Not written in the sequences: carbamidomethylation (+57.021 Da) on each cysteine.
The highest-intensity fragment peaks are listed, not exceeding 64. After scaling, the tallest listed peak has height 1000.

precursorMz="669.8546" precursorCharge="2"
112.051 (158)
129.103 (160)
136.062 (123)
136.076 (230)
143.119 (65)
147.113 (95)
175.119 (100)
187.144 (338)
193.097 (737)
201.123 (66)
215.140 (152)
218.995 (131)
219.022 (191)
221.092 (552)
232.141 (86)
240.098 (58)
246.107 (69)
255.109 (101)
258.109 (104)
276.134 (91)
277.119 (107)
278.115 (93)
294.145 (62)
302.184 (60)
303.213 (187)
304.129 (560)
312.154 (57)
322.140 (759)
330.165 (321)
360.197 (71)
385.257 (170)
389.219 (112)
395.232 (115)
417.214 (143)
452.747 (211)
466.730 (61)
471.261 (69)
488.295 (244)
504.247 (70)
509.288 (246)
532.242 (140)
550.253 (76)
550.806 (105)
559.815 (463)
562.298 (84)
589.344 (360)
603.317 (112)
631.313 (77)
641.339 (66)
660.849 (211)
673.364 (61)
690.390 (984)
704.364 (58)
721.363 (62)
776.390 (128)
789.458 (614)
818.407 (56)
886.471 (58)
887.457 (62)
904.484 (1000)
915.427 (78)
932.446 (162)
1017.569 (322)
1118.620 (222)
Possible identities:
1. GYTLDVTTGQRK | 99%
Modified residues: none | Molecular formula: C57H95N17O20 | Calculated monoisotopic mass: 1337.6939 Da | Matched intensity: 78% | Bond coverage: 10 of 11 | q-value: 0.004 | Residues whose order the peaks leave open: G9-Q10
What each peak is: y1 147.113; y2 303.213; y4 488.295; y5 589.344; y6 690.390; y7 789.458; y7^2+ 395.232; y8 904.484; y8^2+ 452.747; y9 1017.569; y9^2+ 509.288; y10 1118.620; y10^2+ 559.815; y11^2+ 641.339; b2 221.092; b3 322.140; b5 550.253; y1-H2O 129.103; y6-NH3 673.364; y8-H2O 886.471; y8-NH3 887.457; y10-H2O^2+ 550.806; b3-H2O 304.129; b4-H2O 417.214; b5-H2O 532.242; b6-H2O 631.313; a2 193.097; a3 294.145; precursor-H2O^2+ 660.849; int TL-CO 187.144; int VT 201.123; int TL 215.140; int TLD-H2O 312.154; int TLD 330.165; imm Y 136.076

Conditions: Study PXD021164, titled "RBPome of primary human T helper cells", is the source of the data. The sample was sourced from Homo sapiens. Sample details: material: induced regulatory CD4+ T cells; treatment: UV crosslinking; extract: oligo-dT RNA interactome capture eluate, RNase treated. The proteins underwent trypsin digestion. Mass spectrometer: Q Exactive HF. Fragmentation method: HCD.